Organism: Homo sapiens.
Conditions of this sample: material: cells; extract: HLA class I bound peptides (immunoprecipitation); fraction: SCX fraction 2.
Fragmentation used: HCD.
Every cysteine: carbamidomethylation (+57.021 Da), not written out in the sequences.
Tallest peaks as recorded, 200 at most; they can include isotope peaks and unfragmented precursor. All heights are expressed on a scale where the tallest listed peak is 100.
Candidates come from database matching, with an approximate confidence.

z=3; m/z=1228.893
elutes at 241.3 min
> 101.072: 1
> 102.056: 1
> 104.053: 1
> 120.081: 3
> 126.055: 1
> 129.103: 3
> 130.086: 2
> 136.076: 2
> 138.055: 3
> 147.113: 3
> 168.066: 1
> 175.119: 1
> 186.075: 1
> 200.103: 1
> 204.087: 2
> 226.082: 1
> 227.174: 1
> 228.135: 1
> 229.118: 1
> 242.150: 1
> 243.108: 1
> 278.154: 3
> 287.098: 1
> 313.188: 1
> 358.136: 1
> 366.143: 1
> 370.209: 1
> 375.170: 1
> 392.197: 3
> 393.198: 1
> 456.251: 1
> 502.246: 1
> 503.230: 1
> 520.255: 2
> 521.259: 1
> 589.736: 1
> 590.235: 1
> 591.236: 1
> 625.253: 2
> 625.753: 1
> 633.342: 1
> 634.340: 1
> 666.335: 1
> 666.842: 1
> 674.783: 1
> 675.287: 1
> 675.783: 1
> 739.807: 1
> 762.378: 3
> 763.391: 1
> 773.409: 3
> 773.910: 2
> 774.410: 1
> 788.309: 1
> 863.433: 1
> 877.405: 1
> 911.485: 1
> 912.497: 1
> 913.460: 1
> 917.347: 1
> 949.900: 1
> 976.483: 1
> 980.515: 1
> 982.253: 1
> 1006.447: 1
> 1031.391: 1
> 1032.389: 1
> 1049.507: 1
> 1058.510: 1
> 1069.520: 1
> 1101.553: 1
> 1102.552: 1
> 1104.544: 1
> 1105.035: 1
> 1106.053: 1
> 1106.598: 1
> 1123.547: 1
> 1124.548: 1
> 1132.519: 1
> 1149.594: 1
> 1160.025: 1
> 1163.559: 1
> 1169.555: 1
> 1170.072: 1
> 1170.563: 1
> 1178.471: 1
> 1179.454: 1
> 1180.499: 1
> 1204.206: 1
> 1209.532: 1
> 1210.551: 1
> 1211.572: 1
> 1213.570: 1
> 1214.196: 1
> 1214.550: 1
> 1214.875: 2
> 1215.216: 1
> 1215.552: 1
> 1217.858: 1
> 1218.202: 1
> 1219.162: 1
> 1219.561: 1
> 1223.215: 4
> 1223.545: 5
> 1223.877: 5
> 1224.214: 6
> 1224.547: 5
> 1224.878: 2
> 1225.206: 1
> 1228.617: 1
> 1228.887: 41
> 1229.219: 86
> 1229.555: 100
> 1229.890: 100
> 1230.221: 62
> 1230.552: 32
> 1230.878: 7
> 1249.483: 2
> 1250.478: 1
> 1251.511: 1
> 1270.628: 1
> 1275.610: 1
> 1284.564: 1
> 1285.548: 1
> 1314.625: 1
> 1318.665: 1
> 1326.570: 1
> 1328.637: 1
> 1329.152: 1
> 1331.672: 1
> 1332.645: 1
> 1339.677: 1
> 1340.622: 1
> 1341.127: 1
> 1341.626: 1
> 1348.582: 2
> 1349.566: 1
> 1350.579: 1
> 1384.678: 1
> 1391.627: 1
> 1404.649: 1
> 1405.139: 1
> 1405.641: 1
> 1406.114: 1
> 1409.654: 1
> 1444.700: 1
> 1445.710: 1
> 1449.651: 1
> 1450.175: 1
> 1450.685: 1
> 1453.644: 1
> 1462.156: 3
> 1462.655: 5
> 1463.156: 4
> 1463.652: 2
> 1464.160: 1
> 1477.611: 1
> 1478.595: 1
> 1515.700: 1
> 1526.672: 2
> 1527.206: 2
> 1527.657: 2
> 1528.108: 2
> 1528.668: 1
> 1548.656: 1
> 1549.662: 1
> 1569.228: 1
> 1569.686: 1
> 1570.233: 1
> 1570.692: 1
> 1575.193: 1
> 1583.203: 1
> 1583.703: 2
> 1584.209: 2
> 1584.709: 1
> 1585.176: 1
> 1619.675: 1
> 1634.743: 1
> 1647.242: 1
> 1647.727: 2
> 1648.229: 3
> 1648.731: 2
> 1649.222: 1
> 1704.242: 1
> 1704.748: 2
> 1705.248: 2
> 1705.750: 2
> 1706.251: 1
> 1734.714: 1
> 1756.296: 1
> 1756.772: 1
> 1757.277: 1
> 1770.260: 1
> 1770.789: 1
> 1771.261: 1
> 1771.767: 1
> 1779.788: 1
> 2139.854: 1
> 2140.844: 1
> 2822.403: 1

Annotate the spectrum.
147.113: y1, 278.154: y2, 392.197: y3, 520.255: y4, 633.342: y5, 762.378: y6, 877.405: y7, 503.230: y8(2+), 1331.672: y11, 666.335: y11(2+), 773.409: y13(2+), 976.483: y16(2+), 1104.544: y19(2+), 1384.678: y24(2+), 788.309: b6, 917.347: b7, 1031.391: b8, 1178.471: b9, 589.736: b9(2+), 1249.483: b10, 625.253: b10(2+), 1348.582: b11, 674.783: b11(2+), 1477.611: b12, 1548.656: b13, 1619.675: b14, 2139.854: b18, 1340.622: b23(2+), 1404.649: b24(2+), 1462.156: b25(2+), 1526.672: b26(2+), 1583.203: b27(2+), 1647.242: b28(2+), 1704.242: b29(2+), 129.103: y1-18, 130.086: y1-17, 375.170: y3-17, 502.246: y4-18, 1314.625: y11-17, 1318.665: y23-18(2+), 1570.233: y27-18(2+), 1570.692: y27-17(2+), 1634.743: y28-18(2+), 1453.644: b25-17(2+), 1223.215: precursor-17(3+), 229.118: int VE, 242.150: int LQ, 243.108: int QN, 101.072: imm. Q, 102.056: imm. E, 104.053: imm. M, 120.081: imm. F, 136.076: imm. Y, 393.198: y3+i, 521.259: y4+i, 590.235: b9(2+)+i, 625.753: b10(2+)+i, 634.340: y5+i, 666.842: y11(2+)+i, 675.287: b11(2+)+i, 675.783: b11(2+)+2i, 773.910: y13(2+)+i, 774.410: y13(2+)+2i, 1032.389: b8+i, 1223.545: precursor-17(3+)+i, 1223.877: precursor-17(3+)+2i, 1224.214: precursor-17(3+)+3i, 1250.478: b10+i, 1341.127: b23(2+)+i, 1341.626: b23(2+)+2i, 1405.139: b24(2+)+i, 1405.641: b24(2+)+2i, 1462.655: b25(2+)+i, 1463.156: b25(2+)+2i, 1463.652: b25(2+)+3i, 1549.662: b13+i, 1583.703: b27(2+)+i, 1584.209: b27(2+)+2i, 1584.709: b27(2+)+3i, 1704.748: b29(2+)+i, 1705.248: b29(2+)+2i, 1705.750: b29(2+)+3i, 2140.844: b18+i

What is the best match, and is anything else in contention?
(pyro)-QMREMEENFAVEAANYQDTIGRLQDEIQNMK [high]

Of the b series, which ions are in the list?
b6, b7, b8, b9, b10, b11, b12, b13, b14, b18, b23, b24, b25, b26, b27, b28 and b29.

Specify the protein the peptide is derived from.
Vimentin (VIM, P08670), residues 343 to 373.

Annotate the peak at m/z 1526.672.
m/z 1526.672 represents b26(2+), namely the first 26 residues (QMREMEENFAVEAANYQDTIGRLQDE), charge 2+.